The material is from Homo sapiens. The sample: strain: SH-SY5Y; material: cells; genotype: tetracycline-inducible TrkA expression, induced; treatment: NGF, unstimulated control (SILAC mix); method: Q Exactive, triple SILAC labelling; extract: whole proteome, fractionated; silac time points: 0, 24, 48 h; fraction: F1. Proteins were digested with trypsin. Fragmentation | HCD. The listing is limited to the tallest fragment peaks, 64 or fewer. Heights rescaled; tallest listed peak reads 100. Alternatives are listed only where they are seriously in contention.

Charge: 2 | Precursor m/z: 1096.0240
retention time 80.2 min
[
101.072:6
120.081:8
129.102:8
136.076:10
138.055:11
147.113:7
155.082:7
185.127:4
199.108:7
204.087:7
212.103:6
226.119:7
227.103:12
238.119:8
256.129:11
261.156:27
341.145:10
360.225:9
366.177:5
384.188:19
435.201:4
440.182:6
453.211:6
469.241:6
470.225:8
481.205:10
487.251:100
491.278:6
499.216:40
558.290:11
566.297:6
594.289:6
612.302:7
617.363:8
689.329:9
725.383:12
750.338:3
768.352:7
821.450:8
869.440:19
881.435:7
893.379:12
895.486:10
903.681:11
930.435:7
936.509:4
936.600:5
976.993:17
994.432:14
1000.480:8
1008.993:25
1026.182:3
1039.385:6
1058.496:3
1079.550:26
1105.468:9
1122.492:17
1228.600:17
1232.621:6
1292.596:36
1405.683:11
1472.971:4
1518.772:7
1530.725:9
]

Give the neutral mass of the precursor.
Taking the proton mass 1.00728 off the m/z and then multiplying by 2 gives 2190.033 Da.

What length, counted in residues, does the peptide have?
Peptide length = 21 residues.

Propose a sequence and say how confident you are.
SSPGTQDLLGIQTGM[+15.9949]MAPENK (very strong)

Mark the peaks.
y4	487.25
int(PGTQD)	499.22
y12	1292.60
y2	261.16
y19++	1008.99
int(PGTQ)	384.19
y12-CH4SO	1228.60
y19-CH4SO++	976.99
y10	1122.49
y9	994.43
y8	893.38
int(PE)	227.10
int(PGT)	256.13
y5	558.29
y13	1405.68
int(PEN)	341.15
y10-NH3	1105.47
y6	689.33
int(PGT-H2O)	238.12
y4-NH3	470.23
y1-H2O	129.10
y19-NH3++	1000.48
int(PG)	155.08
y16++	881.44
int(PGTQDL)	612.30
int(PE-CO)	199.11
y9-CH4SO	930.44
b8-H2O	768.35
y1	147.11
y14	1518.77
immonium Q	101.07
y4-H2O	469.24
y10-CH4SO	1058.50